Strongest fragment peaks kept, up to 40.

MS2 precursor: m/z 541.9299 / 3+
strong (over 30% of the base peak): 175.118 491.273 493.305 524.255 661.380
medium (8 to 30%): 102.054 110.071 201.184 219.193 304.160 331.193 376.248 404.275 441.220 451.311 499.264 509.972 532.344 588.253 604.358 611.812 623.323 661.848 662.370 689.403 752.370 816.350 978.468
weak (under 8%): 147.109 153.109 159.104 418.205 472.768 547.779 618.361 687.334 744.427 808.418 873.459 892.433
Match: [iTRAQ8plex]-ADLGM[Oxidation]EVM[Oxidation]HER
Match probability: 0.99
Modifications: an iTRAQ 8-plex tag on the N-terminus, oxidation on M5 and oxidation on M8 | Formula: C59[13C]7H110N19[15N]O23S2 | Error: -1.3 ppm | Share of listed intensity explained: 56% | Bonds covered: 9 of 10 | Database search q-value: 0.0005 | Species: Phaeodactylum tricornutum | Precursor neutral mass: 1622.768 Da | Stretches of unproven order: E6-V7
Peak identities: 175.118 y1, 304.160 y2, 441.220 y3, 588.253 y4, 376.248 b1, 491.273 b2, 604.358 b3, 661.380 b4, 808.418 b5, 524.255 y4-CH4SO, 623.323 y5-CH4SO, 752.370 y6-CH4SO, 873.459 b6-CH4SO, 102.054 imm. E, 110.071 imm. H

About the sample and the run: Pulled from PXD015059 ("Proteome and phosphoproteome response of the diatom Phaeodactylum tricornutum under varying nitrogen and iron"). Source organism: Phaeodactylum tricornutum. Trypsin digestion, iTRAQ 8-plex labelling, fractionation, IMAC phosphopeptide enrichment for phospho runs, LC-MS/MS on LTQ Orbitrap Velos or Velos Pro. Experimental condition: material: cells. Digestion enzyme: trypsin. Run on LTQ Orbitrap Velos.